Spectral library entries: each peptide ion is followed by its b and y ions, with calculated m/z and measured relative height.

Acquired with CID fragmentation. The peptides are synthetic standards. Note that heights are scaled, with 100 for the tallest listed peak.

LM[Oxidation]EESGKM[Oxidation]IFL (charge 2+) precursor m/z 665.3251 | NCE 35
261.127 8 b2
279.170 15 y2
390.169 6 b3
392.254 1 y3
406.223 2 y7^2
469.702 4 b8^2
470.744 2 y8^2
519.212 9 b4
526.244 19 b9^2
535.265 7 y9^2
539.290 3 y4
599.778 100 b10^2
606.244 7 b5
608.783 17 y10^2
724.406 6 y6
791.360 5 b7
811.438 9 y7
938.396 8 b8
940.481 4 y8
1051.480 31 b9
1069.523 14 y9
1198.548 2 b10

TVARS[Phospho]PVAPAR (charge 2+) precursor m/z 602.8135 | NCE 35
175.119 5 y1
201.123 1 b2
272.160 1 b3
343.209 49 y3
396.194 1 b7^2
414.246 50 y4
428.262 11 b4
467.237 6 y8^2
480.239 3 b9^2
502.755 24 y9^2
513.314 3 y5
515.758 3 b10^2
552.290 10 y10^2
595.260 16 b5
610.367 100 y6
692.313 2 b6
777.365 4 y7
791.381 28 b7
862.418 40 b8
933.467 2 y8
1030.508 5 b10

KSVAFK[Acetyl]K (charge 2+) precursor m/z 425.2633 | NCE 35
147.113 6 y1
216.134 3 b2
267.158 2 b5^2
268.166 2 y4^2
315.203 2 b3
317.218 8 y2
317.700 5 y5^2
352.211 2 b6^2
361.216 11 y6^2
386.240 4 b4
464.287 16 y3
533.308 5 b5
535.324 20 y4
634.392 27 y5
703.414 16 b6
721.424 100 y6

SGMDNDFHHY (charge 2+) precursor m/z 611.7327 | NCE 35
182.081 2 y1
276.101 5 b3
319.140 17 y2
391.128 19 b4
416.672 5 y6^2
456.199 18 y3
474.186 15 y7^2
505.171 4 b5
521.196 34 b9^2
539.706 53 y8^2
568.217 27 y9^2
603.267 100 y4
620.198 2 b6
718.294 18 y5
767.266 4 b7
832.337 35 y6
904.325 11 b8
947.364 38 y7
1041.384 6 b9
1078.405 4 y8

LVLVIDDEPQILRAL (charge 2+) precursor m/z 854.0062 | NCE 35
326.244 19 b3
359.240 46 y3
425.312 23 b4
472.324 50 y4
538.396 16 b5
585.408 17 y5
641.854 5 y11^2
653.423 9 b6
691.388 7 y12^2
713.467 3 y6
747.930 26 y13^2
752.940 66 b13^2
768.450 12 b7
788.459 56 b14^2
797.464 5 y14^2
810.520 100 y7
897.493 40 b8
939.562 20 y8
994.546 2 b9
1054.589 23 y9
1122.604 15 b10
1169.616 59 y10
1235.688 51 b11
1282.700 60 y11
1348.772 46 b12
1381.769 14 y12
1494.853 6 y13

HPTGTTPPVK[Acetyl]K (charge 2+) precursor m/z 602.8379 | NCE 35
235.119 3 b2
317.218 14 y2
513.340 3 y4
534.308 36 y10^2
610.392 41 y5
711.440 8 y6
812.488 2 y7
869.509 87 y8
888.457 10 b9
970.557 100 y9
1058.563 8 b10
1067.609 11 y10

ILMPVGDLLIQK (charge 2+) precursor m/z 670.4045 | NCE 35
227.175 16 b2
275.171 1 y2
358.216 10 b3
388.255 3 y3
491.800 45 y9^2
501.340 2 y4
554.337 2 b5
557.320 91 y10^2
611.359 2 b6
614.424 3 y5
729.451 2 y6
786.472 15 y7
839.470 2 b8
885.540 3 y8
952.554 2 b9
982.593 100 y9
1065.638 2 b10
1113.634 18 y10
1193.696 1 b11

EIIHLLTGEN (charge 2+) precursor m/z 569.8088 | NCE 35
243.134 7 b2
262.103 7 y2
319.125 41 y3
356.218 3 b3
410.750 3 b7^2
420.173 99 y4
439.261 4 b8^2
448.745 3 y8^2
493.277 10 b4
503.782 15 b9^2
505.287 6 y9^2
533.257 16 y5
606.361 16 b5
646.341 6 y6
719.445 100 b6
783.400 16 y7
820.493 76 b7
877.514 9 b8
896.484 13 y8
1006.557 82 b9
1009.568 3 y9

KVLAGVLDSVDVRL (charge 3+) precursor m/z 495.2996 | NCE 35
228.171 1 b2
284.694 2 b6^2
288.203 7 y2
301.187 5 y5^2
341.255 15 b3
344.703 8 y6^2
387.271 23 y3
398.750 8 b8^2
402.217 11 y7^2
412.292 5 b4
442.266 16 b9^2
458.759 10 y8^2
469.313 16 b5
502.298 100 y4
536.803 1 y10^2
549.314 12 b11^2
568.382 33 b6
572.322 2 y11^2
598.848 5 b12^2
601.367 15 y5
628.864 1 y12^2
676.898 27 b13^2
681.466 14 b7
688.399 10 y6
796.493 6 b8
803.426 10 y7
883.525 7 b9

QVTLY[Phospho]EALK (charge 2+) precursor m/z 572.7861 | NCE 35
228.134 7 b2
260.197 3 y2
329.182 3 b3
331.234 3 y3
408.699 7 y6^2
442.266 2 b4
459.223 100 y7^2
460.277 18 y4
508.757 1 y8^2
703.306 69 y5
814.338 1 b6
816.390 21 y6
917.438 39 y7
998.459 1 b8

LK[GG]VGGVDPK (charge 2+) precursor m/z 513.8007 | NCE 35
147.113 2 y1
244.166 67 y2
336.190 1 y7^2
356.229 15 b2
359.193 4 y3
392.222 4 b7^2
440.748 3 b8^2
455.298 14 b3
457.259 18 y8^2
569.341 3 b5
572.304 17 y6
668.409 5 b6
671.372 34 y7
783.436 100 b7
880.489 2 b8
913.510 2 y8